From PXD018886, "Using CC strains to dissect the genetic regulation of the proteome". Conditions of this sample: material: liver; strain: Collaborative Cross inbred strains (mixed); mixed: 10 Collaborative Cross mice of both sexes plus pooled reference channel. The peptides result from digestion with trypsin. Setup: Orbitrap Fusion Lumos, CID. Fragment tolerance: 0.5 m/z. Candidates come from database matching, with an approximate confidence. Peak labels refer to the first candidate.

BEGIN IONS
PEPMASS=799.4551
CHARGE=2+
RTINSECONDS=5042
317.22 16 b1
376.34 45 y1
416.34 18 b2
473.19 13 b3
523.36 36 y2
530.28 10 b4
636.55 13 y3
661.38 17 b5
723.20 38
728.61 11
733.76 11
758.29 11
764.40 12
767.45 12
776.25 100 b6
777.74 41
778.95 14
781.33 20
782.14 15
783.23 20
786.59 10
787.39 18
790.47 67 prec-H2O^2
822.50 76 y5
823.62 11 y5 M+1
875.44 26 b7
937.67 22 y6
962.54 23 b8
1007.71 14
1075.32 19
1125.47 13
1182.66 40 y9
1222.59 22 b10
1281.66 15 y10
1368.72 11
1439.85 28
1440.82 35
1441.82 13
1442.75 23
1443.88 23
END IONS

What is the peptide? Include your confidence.
[+229.1629]-SVGGMDVSLFK[+229.1629] [99%]

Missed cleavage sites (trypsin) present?
No missed cleavages.